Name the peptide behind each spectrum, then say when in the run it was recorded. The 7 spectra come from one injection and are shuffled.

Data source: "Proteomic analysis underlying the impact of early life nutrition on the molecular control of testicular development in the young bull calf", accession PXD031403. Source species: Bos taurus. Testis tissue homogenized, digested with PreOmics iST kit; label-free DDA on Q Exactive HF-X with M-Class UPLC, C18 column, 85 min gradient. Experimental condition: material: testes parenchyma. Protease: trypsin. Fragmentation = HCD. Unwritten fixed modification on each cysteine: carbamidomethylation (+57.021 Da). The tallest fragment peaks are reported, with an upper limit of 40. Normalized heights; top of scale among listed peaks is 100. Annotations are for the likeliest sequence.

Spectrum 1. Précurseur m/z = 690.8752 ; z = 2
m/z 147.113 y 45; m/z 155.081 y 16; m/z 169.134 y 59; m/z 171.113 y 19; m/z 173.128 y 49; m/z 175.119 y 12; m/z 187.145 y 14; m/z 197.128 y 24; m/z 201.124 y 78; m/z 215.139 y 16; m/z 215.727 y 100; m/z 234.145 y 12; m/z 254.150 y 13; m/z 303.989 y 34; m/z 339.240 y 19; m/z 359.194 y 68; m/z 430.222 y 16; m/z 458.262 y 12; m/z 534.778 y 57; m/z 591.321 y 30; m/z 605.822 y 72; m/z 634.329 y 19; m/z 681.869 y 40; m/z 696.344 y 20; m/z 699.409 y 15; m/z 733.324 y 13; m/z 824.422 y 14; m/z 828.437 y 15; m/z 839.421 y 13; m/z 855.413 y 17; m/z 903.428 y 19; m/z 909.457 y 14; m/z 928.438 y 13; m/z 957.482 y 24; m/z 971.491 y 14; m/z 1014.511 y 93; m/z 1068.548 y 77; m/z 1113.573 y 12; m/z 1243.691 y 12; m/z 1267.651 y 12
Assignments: [(147.113, "y1 +K"), (359.194, "y3 +PD"), (458.262, "y4 +V"), (699.409, "y6 +LQ"), (828.437, "y7 +E"), (957.482, "y8 +E"), (1014.511, "y9 +G"), (1113.573, "y10 +V"), (605.822, "y11++ +P"), (1267.651, "y12 +G"), (634.329, "y12++"), (171.113, "b2 +IG"), (681.869, "prec-H2O++"), (254.150, "internal GPV")]
Rank 1: IGPVGEELQVPDK (99%)
tR = 61.0 min

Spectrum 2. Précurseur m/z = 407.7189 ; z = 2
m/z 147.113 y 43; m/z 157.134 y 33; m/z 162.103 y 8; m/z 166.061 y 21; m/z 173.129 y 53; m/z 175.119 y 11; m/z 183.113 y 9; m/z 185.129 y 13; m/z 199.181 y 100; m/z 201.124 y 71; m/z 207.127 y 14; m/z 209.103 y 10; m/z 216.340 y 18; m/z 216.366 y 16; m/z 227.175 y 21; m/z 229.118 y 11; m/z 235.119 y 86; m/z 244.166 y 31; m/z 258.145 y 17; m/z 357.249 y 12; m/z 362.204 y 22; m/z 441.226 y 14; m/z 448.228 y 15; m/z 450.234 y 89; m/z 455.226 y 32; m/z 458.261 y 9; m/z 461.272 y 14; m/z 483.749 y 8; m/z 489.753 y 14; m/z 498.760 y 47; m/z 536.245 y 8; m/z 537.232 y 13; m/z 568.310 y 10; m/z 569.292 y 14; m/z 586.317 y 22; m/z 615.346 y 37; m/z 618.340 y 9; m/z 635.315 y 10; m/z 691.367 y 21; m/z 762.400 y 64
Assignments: [(147.113, "y1 +K"), (244.166, "y2 +P"), (458.261, "y4 +DV"), (586.317, "y5 +Q"), (229.118, "b2 +DL"), (568.310, "y5-H2O"), (569.292, "y5-NH3"), (201.124, "a2")]
Rank 1: DLQDVPK (95%)
tR = 28.8 min

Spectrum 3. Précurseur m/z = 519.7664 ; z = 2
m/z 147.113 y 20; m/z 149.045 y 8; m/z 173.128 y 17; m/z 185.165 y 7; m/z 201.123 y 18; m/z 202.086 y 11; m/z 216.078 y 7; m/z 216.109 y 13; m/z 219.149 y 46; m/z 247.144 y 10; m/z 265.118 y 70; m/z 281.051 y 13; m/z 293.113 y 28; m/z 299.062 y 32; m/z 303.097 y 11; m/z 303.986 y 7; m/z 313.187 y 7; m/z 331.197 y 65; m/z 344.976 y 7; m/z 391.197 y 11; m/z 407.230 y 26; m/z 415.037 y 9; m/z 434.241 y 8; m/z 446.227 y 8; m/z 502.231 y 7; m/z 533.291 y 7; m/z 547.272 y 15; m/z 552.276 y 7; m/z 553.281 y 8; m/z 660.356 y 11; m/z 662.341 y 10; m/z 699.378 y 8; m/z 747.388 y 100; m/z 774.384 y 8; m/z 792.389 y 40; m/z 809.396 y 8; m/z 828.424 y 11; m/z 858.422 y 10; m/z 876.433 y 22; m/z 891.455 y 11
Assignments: [(147.113, "y1 +K"), (407.230, "y3 +PY"), (792.389, "y6 +EQQ"), (891.455, "y7 +V"), (247.144, "b2 +FV"), (774.384, "y6-H2O"), (219.149, "a2")]
Rank 1: FVEQQPYK (95%)
Probable co-eluting peptide: YESLTDPSK (2+, m/z 520.25): b2 293.113, y3 331.197, y4 446.227, y5 547.272, y6 660.356, y7 747.388, y8 876.433
tR = 28.6 min

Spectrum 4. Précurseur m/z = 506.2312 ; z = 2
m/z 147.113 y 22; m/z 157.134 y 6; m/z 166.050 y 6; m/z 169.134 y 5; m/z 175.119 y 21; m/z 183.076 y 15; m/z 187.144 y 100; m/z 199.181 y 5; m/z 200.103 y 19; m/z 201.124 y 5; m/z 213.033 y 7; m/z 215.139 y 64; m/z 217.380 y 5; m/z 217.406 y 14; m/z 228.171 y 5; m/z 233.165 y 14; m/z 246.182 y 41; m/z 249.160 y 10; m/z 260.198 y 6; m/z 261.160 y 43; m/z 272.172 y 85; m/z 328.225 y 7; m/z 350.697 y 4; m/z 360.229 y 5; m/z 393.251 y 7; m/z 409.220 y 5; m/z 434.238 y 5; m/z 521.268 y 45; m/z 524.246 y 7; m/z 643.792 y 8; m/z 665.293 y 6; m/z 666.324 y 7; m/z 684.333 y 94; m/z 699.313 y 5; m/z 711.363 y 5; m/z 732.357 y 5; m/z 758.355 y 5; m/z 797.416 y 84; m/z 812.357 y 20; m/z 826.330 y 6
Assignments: [(175.119, "y1 +R"), (272.172, "y2 +P"), (665.293, "y5 +DYD"), (812.357, "y6 +F"), (200.103, "b2 +AQ"), (183.076, "b2-NH3")]
Rank 1: AQFDYDPR (98%)
tR = 37.7 min

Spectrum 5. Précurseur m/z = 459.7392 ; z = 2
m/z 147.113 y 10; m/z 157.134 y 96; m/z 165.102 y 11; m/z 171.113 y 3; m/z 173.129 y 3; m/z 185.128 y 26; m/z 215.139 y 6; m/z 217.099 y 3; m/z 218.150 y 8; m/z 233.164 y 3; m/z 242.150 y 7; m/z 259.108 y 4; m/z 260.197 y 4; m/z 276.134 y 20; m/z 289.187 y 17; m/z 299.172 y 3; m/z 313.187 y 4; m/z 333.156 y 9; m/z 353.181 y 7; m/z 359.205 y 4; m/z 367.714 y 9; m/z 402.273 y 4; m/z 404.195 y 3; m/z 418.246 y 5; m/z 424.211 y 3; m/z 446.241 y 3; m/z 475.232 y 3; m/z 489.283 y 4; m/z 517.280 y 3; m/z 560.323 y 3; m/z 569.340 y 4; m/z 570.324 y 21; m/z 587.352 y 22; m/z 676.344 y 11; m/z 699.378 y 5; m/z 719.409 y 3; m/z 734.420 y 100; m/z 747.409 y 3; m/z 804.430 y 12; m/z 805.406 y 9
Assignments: [(147.113, "y1 +K"), (185.128, "b2 +AL"), (242.150, "b3 +G"), (299.172, "b4 +G"), (157.134, "a2")]
Rank 1: ALGGMLDNK (95%)
Probable co-eluting peptide: AIFQGIAAK (2+, m/z 459.77): y2 218.150, y3 289.187, y4 402.273, b5 517.280, y6 587.352, y7 734.420
tR = 53.5 min

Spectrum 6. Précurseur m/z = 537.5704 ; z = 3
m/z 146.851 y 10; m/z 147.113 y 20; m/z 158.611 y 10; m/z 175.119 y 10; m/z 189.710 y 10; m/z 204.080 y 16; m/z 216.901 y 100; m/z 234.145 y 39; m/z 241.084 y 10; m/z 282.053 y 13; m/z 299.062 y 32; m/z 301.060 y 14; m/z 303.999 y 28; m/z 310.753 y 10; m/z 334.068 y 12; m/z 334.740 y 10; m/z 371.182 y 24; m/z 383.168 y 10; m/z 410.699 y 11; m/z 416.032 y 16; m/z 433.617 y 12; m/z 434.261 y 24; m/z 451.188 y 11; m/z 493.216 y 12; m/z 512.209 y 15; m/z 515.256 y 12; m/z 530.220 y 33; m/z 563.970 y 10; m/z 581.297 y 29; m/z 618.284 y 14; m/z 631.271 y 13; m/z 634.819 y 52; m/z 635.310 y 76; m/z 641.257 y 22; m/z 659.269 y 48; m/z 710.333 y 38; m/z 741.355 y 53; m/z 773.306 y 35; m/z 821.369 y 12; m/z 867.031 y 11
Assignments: [(147.113, "y1 +K"), (234.145, "y2 +S"), (434.261, "y4 +SL"), (581.297, "y5 +M[Oxidation]"), (710.333, "y6 +E"), (530.220, "b4"), (659.269, "b5 +E"), (773.306, "b6 +N"), (451.188, "b7++ +Q"), (821.369, "y7-NH3"), (410.699, "y7-H2O++"), (383.168, "b3-H2O"), (512.209, "b4-H2O"), (641.257, "b5-H2O"), (631.271, "a5")]
Rank 1: ERDEENQEM[Oxidation]SLSK (99%)
tR = 17.5 min

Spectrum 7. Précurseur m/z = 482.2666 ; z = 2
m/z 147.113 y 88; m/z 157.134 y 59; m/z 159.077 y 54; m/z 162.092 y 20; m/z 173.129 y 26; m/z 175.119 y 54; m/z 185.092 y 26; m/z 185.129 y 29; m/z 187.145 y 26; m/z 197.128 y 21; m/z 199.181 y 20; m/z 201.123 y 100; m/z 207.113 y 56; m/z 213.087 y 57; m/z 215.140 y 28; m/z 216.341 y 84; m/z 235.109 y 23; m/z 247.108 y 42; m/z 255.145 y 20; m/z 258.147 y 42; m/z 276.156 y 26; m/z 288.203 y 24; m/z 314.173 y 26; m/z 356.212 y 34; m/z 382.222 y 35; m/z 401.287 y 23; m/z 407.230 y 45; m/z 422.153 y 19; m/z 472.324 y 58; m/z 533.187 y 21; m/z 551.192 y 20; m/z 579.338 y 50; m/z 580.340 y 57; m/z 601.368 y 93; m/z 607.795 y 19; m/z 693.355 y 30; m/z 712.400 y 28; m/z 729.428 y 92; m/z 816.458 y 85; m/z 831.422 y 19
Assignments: [(175.119, "y1 +R"), (288.203, "y2 +L"), (401.287, "y3 +L"), (472.324, "y4 +A"), (601.368, "y5 +E"), (729.428, "y6 +Q"), (816.458, "y7 +S"), (235.109, "b2 +FS"), (712.400, "y6-NH3"), (356.212, "y6-H2O++"), (207.113, "a2"), (314.173, "internal EAL")]
Rank 1: FSQEALLR (99%)
tR = 49.9 min